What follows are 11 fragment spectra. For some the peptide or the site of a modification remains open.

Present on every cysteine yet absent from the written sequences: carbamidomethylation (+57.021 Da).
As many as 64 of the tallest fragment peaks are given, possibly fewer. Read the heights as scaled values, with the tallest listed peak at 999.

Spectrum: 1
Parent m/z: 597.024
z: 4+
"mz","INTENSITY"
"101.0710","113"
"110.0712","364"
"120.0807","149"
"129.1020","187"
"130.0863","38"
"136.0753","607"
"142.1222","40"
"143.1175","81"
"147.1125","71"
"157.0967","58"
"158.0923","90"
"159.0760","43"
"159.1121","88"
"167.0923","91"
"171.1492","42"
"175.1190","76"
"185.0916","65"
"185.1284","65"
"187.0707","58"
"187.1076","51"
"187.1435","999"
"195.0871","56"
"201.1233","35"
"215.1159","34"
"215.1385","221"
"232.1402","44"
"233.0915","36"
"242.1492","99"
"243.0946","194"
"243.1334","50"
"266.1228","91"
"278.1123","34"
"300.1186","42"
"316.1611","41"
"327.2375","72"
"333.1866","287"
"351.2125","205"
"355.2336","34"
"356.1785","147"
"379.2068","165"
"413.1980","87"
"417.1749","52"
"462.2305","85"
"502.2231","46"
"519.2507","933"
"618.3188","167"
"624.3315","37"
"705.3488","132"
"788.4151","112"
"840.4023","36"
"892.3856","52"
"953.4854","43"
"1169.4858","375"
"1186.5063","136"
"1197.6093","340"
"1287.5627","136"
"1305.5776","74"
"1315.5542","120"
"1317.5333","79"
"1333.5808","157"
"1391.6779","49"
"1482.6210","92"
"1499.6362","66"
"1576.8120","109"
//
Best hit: QDHFMLHYNFPSYSVGETGR, 0.90
Bonds covered: 9 of 19
Order not shown by the fragments: Q1-N9, P11-Y13
Peak annotations: 101.0710: a(1), 110.0712: imm(H), 120.0807: imm(F), 129.1020: internal VG-28, 136.0753: imm(Y), 157.0967: internal VG, 158.0923: y(1)-17, 159.0760: internal TG, 159.1121: internal SV-28, 175.1190: y(1), 185.0916: internal PS, 187.0707: internal GE, 187.1076: internal SV, 215.1159: y(2)-17, 232.1402: y(2), 278.1123: internal YN, 316.1611: y(3)-17, 333.1866: y(3), 462.2305: y(4), 502.2231: y(5)-17, 519.2507: y(5), 618.3188: y(6), 705.3488: y(7), 892.3856: b(7)-17, 1169.4858: b(9)-17, 1186.5063: b(9), 1305.5776: a(10), 1315.5542: b(10)-18, 1333.5808: b(10), 1499.6362: b(12)-18

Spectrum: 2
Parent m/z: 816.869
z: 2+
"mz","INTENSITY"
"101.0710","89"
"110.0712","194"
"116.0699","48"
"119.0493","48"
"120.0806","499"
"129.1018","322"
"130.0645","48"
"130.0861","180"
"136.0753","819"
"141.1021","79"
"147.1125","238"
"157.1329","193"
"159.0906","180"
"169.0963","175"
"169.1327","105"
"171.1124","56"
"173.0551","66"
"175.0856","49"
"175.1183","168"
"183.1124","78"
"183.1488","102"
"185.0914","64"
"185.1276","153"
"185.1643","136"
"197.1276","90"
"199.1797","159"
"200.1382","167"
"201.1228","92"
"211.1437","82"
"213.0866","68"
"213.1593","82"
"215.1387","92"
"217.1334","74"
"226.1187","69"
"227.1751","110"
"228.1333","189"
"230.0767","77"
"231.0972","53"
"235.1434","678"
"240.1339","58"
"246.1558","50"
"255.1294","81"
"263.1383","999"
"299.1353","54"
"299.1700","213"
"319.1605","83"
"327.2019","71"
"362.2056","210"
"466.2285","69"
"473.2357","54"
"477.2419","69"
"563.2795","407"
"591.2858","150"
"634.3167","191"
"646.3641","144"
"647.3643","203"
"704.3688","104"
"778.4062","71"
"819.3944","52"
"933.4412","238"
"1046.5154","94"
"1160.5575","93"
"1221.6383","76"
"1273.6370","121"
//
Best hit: GDNDPSNWLAPFGDK, 0.90
Bonds covered: 6 of 14
Order not shown by the fragments: G1-D2, N3-L9, G13-D14
Peak annotations: 120.0806: imm(F), 129.1018: y(1)-18, 130.0861: y(1)-17, 147.1125: y(1), 159.0906: imm(W), 173.0551: b(2), 319.1605: y(3), 466.2285: y(4), 563.2795: y(5), 634.3167: y(6)

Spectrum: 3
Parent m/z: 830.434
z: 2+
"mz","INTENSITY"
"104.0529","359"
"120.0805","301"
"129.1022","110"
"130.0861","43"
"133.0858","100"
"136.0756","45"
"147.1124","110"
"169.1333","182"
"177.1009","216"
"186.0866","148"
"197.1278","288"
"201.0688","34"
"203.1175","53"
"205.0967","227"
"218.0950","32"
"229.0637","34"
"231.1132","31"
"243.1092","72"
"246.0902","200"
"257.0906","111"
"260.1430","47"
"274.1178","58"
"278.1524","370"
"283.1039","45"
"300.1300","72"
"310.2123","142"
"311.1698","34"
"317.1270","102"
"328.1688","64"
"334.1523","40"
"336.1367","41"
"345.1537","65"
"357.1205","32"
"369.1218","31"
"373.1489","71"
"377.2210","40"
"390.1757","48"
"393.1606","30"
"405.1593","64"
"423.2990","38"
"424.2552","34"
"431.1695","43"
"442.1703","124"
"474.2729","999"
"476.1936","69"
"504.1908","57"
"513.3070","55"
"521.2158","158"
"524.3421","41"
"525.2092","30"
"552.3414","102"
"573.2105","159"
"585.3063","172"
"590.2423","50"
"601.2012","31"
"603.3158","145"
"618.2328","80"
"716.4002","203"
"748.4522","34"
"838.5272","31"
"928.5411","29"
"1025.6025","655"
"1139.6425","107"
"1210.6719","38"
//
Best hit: GFMNANPVLLEPVMK, 0.99
Bonds covered: 11 of 14
Order not shown by the fragments: G1-F2, P7-L9
Peak annotations: 104.0529: imm(M), 120.0805: imm(F), 129.1022: y(1)-18, 130.0861: y(1)-17, 147.1124: y(1), 169.1333: internal PV-28, 177.1009: a(2), 186.0866: internal NA, 197.1278: internal PV, 205.0967: b(2), 218.0950: internal MN-28, 231.1132: internal VM, 246.0902: internal MN, 260.1430: y(2)-18, 278.1524: y(2), 300.1300: internal NAN, 310.2123: internal PVL, 311.1698: internal NPV, 317.1270: internal MNA, 328.1688: internal PVM, 336.1367: b(3), 377.2210: y(3), 393.1606: internal FMN, 424.2552: internal NPVL, 431.1695: internal MNAN, 474.2729: y(4), 504.1908: b(5)-17, 513.3070: y(9)^2+, 521.2158: b(5), 552.3414: internal PVLLE, 585.3063: y(5)-18, 603.3158: y(5), 618.2328: b(6)-17, 716.4002: y(6), 1025.6025: y(9), 1139.6425: y(10), 1210.6719: y(11)

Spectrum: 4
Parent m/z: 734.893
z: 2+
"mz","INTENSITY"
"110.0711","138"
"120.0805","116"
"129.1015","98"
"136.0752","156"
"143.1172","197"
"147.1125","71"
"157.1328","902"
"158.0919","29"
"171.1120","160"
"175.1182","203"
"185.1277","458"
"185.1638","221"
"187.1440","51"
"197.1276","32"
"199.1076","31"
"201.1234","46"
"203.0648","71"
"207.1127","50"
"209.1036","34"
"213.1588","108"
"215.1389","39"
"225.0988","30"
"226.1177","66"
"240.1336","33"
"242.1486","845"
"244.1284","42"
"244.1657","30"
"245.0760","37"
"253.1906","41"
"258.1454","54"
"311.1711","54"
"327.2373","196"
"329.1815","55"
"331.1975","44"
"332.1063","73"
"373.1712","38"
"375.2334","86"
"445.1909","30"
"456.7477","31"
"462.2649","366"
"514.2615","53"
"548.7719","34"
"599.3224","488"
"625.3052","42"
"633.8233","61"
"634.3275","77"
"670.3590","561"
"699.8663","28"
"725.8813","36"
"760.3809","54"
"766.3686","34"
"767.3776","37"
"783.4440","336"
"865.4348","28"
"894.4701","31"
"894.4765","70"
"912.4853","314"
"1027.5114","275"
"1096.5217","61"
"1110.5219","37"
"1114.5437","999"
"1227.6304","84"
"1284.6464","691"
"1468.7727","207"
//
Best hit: ALGLSDELAHSSIR, 0.50; or AIGLSDELAHSSIR, 0.50
Peak annotations under the best match: 110.0711: imm(H), 143.1172: internal LG-28, 157.1328: a(2), 158.0919: y(1)-17, 171.1120: internal LG, 175.1182: y(1), 185.1277: b(2), 201.1234: internal LS, 203.0648: internal SD, 209.1036: internal AH, 225.0988: internal HS, 240.1336: internal GLS-18, 242.1486: b(3), 245.0760: internal DE, 258.1454: internal GLS, 332.1063: internal SDE, 373.1712: internal GLSD, 375.2334: y(3), 445.1909: internal LSDE, 456.7477: y(8)^2+, 462.2649: y(4), 514.2615: y(9)^2+, 548.7719: y(10)-18^2+, 599.3224: y(5), 633.8233: y(12)-18^2+, 634.3275: y(12)-18^2+ isotope, 670.3590: y(6), 725.8813: parent-18^2+, 783.4440: y(7), 894.4765: y(8)-18, 912.4853: y(8), 1027.5114: y(9), 1114.5437: y(10), 1227.6304: y(11), 1284.6464: y(12), 1468.7727: parent

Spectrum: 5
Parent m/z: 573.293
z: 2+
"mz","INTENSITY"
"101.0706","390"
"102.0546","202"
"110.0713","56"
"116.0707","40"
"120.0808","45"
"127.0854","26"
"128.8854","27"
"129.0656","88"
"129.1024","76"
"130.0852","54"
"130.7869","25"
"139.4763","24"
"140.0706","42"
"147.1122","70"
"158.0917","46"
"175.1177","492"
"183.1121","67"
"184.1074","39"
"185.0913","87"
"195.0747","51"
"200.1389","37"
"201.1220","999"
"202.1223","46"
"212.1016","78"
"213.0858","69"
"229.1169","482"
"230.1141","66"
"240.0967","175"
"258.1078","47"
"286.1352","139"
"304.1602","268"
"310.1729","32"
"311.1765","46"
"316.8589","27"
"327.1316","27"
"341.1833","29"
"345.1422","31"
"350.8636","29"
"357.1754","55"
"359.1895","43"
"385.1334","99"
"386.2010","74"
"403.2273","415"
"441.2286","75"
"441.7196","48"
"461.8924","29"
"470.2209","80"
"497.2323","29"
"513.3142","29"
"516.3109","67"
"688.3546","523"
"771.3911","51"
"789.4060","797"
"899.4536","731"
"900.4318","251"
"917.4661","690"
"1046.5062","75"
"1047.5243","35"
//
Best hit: VEQTDGLVER, 0.99
Bonds covered: 8 of 9
Order not shown by the fragments: D5-G6
Peak annotations: 101.0706: imm(Q), 102.0546: imm(E), 158.0917: y(1)-17, 175.1177: y(1), 201.1220: a(2), 212.1016: internal QT-18, 229.1169: b(2), 230.1141: internal QT, 240.0967: internal EQ-18, 258.1078: internal EQ, 304.1602: y(2), 357.1754: b(3), 386.2010: y(3)-17, 403.2273: y(3), 516.3109: y(4), 688.3546: y(6), 771.3911: y(7)-18, 789.4060: y(7), 899.4536: y(8)-18, 900.4318: y(8)-17, 917.4661: y(8), 1046.5062: y(9)

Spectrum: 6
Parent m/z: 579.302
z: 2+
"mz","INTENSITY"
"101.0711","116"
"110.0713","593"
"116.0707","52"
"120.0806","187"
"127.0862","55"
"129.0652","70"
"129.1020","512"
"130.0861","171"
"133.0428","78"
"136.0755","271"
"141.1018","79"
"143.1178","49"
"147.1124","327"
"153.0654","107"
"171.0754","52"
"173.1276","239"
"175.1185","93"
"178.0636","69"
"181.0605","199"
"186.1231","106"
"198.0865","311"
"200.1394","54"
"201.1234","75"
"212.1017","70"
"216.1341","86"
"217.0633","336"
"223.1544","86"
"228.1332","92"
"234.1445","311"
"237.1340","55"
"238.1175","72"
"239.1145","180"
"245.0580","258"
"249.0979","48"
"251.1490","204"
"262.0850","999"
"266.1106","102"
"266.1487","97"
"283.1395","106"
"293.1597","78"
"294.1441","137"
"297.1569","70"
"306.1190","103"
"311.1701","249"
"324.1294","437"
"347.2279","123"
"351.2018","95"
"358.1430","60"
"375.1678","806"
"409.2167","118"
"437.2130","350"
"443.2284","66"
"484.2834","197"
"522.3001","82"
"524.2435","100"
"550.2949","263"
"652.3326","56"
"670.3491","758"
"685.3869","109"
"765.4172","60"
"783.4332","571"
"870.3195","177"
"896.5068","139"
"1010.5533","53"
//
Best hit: M[Oxidation]NLIGEHLSK, 0.99
Bonds covered: 8 of 9
Order not shown by the fragments: G5-E6
Peak annotations: 110.0713: imm(H), 129.1020: y(1)-18, 130.0861: y(1)-17, 147.1124: y(1), 173.1276: internal LS-28, 198.0865: b(2)-64, 200.1394: internal NL-28, 201.1234: internal LS, 216.1341: y(2)-18, 223.1544: internal HL-28, 228.1332: internal NL, 234.1445: y(2), 245.0580: b(2)-17, 251.1490: internal HL, 262.0850: b(2), 306.1190: internal GEH-18, 311.1701: b(3)-64, 324.1294: internal GEH, 347.2279: y(3), 358.1430: b(3)-17, 375.1678: b(3), 437.2130: internal IGEH, 484.2834: y(4), 652.3326: y(6)-18, 670.3491: y(6), 765.4172: y(7)-18, 783.4332: y(7), 1010.5533: y(9)

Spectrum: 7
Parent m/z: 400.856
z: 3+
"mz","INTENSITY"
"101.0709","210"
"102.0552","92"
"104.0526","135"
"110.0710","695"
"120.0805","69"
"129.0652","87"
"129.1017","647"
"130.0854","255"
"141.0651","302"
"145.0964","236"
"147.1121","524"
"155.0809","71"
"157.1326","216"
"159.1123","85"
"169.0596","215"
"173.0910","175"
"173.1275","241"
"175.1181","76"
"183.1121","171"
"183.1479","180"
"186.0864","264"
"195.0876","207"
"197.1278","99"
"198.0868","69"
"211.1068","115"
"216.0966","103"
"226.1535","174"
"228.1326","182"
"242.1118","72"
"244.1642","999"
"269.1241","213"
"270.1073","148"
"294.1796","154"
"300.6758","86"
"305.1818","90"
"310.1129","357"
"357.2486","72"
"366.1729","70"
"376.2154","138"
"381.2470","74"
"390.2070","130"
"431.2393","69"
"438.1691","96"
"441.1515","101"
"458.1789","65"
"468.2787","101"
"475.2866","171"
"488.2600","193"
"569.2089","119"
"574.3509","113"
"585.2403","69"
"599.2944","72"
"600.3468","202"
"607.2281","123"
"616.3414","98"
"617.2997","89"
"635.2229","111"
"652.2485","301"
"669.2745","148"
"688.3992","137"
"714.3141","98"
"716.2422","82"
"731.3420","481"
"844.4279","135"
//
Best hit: DGHMQM[Oxidation]QIPK, 0.95
Bonds covered: 7 of 9
Order not shown by the fragments: D1-H3
Peak annotations: 101.0709: imm(Q), 104.0526: imm(M), 110.0710: imm(H), 129.1017: y(1)-18, 130.0854: y(1)-17, 147.1121: y(1), 226.1535: y(2)-18, 244.1642: y(2), 310.1129: b(3), 357.2486: y(3), 441.1515: b(4), 468.2787: y(4)-17, 569.2089: b(5), 652.2485: b(6)-64, 716.2422: b(6)

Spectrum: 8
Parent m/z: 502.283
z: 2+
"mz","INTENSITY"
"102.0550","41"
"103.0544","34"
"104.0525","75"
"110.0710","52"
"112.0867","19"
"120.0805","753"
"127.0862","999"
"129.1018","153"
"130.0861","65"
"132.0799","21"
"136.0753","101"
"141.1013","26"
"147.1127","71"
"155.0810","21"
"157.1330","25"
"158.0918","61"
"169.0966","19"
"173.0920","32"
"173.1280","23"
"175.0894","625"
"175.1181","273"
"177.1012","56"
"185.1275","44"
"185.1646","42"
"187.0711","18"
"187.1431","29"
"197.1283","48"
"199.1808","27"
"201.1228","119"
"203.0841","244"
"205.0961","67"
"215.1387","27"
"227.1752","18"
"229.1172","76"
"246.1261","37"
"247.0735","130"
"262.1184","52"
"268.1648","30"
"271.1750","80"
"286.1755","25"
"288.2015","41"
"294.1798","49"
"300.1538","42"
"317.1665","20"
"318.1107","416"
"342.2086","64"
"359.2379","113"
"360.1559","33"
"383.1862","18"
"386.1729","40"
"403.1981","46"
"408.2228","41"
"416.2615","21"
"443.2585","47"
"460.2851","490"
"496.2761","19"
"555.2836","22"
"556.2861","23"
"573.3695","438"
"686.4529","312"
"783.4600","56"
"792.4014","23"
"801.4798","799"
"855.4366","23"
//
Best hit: AMDLLTALR, 0.99
Bonds covered: 7 of 8
Order not shown by the fragments: A1-M2
Peak annotations: 104.0525: imm(M), 112.0867: imm(R-17), 155.0810: internal TA-18, 157.1330: internal AL-28, 158.0918: y(1)-17, 173.0920: internal TA, 175.0894: a(2), 175.1181: y(1), 185.1275: internal AL, 187.1431: internal LT-28, 197.1283: internal LT-18, 199.1808: internal LL-28, 201.1228: internal DL-28, 203.0841: b(2), 215.1387: internal LT, 227.1752: internal LL, 229.1172: internal DL, 247.0735: internal MD, 268.1648: internal LTA-18, 271.1750: y(2)-17, 286.1755: internal LTA, 288.2015: y(2), 318.1107: b(3), 342.2086: y(3)-17, 359.2379: y(3), 360.1559: internal MDL, 443.2585: y(4)-17, 460.2851: y(4), 573.3695: y(5), 686.4529: y(6), 801.4798: y(7)

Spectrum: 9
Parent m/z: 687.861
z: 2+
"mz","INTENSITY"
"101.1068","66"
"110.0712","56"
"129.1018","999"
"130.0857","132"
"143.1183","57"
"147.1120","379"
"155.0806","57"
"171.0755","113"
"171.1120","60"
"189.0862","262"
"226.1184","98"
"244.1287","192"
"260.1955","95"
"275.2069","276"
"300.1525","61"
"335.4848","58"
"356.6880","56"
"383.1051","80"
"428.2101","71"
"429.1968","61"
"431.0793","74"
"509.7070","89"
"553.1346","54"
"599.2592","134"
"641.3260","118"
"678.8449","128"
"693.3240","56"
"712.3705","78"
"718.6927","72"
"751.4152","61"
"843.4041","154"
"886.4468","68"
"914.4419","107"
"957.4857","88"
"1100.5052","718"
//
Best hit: RGEVQAAMAADKK, 0.99
Bonds covered: 6 of 12
Order not shown by the fragments: R1-A6, A10-D11
Peak annotations: 101.1068: imm(K), 129.1018: y(1)-18, 130.0857: y(1)-17, 147.1120: y(1), 244.1287: internal DK, 275.2069: y(2), 356.6880: b(7)^2+, 428.2101: internal EVQA, 641.3260: b(6), 678.8449: parent-18^2+, 712.3705: b(7), 843.4041: b(8), 886.4468: a(9), 914.4419: b(9), 1100.5052: b(11)

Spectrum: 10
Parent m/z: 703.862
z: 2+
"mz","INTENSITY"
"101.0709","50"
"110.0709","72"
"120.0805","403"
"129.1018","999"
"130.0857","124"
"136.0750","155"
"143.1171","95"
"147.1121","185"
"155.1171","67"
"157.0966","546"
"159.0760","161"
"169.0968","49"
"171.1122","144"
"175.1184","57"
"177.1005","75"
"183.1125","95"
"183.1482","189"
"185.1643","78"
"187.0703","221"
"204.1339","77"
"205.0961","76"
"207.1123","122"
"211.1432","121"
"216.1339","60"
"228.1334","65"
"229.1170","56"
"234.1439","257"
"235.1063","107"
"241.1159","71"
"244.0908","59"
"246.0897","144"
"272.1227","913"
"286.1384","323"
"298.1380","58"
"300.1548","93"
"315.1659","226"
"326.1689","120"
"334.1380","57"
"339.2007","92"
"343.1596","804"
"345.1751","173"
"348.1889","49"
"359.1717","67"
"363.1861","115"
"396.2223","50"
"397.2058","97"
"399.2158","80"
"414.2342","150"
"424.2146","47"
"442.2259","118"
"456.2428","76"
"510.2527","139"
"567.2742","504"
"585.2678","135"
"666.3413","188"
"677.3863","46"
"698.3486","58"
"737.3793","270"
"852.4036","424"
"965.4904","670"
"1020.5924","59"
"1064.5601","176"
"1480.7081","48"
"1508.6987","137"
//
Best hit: GVDAVIDAVGFESK, 0.99
Bonds covered: 12 of 13
Order not shown by the fragments: G1-V2
Peak annotations: 120.0805: imm(F), 129.1018: a(2), 130.0857: y(1)-17, 143.1171: internal AV-28, 147.1121: y(1), 157.0966: b(2), 159.0760: internal DA-28, 171.1122: internal AV, 177.1005: internal GF-28, 187.0703: internal DA, 205.0961: internal GF, 216.1339: y(2)-18, 228.1334: internal AVG, 229.1170: internal ID, 234.1439: y(2), 272.1227: b(3), 286.1384: internal VDA, 300.1548: internal IDA, 315.1659: a(4), 334.1380: internal GFE, 343.1596: b(4), 345.1751: y(3)-18, 363.1861: y(3), 414.2342: a(5), 424.2146: b(5)-18, 442.2259: b(5), 510.2527: y(4), 567.2742: y(5), 666.3413: y(6), 737.3793: y(7), 852.4036: y(8), 965.4904: y(9), 1064.5601: y(10)

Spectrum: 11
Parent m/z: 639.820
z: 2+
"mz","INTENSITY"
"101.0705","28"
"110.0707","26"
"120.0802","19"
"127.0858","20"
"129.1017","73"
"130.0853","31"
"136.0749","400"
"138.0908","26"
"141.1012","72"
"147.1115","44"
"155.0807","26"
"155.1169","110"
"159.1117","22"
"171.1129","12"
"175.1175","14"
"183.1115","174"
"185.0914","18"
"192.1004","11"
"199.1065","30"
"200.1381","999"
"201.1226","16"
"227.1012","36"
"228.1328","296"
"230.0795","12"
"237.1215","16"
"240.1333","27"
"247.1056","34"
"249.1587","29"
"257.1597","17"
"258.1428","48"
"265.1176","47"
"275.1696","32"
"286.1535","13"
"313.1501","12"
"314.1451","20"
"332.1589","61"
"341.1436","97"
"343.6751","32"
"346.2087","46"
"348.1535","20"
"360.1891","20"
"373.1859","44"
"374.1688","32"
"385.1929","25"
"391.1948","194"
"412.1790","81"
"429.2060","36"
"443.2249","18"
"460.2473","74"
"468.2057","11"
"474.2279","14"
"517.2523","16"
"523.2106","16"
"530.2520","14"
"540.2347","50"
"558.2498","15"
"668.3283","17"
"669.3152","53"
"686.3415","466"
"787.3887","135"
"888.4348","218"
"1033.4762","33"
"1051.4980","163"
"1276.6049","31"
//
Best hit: NLYTTPENAQK, 0.99
Bonds covered: 8 of 10
Order not shown by the fragments: N1-L2, P6-E7
Peak annotations: 101.0705: imm(Q), 129.1017: y(1)-18, 130.0853: y(1)-17, 136.0749: imm(Y), 147.1115: y(1), 171.1129: internal TP-28, 199.1065: internal TP, 200.1381: a(2), 227.1012: internal PE, 228.1328: b(2), 237.1215: internal YT-28, 247.1056: internal YT-18, 257.1597: y(2)-18, 258.1428: y(2)-17, 265.1176: internal YT, 275.1696: y(2), 314.1451: internal NAQ, 341.1436: internal PEN, 343.6751: y(6)^2+, 346.2087: y(3), 373.1859: b(3)-18, 374.1688: b(3)-17, 385.1929: y(7)-18^2+, 391.1948: b(3), 412.1790: internal PENA, 443.2249: y(4)-17, 460.2473: y(4), 474.2279: b(4)-18, 517.2523: y(9)-18^2+, 540.2347: internal PENAQ, 668.3283: y(6)-18, 669.3152: y(6)-17, 686.3415: y(6), 787.3887: y(7), 888.4348: y(8), 1051.4980: y(9)

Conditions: Proteins were subjected to digestion with trypsin. MS instrument: Q Exactive. Peaks come from MaxQuant's processed lists, in which most multiply charged fragments are given as 1+.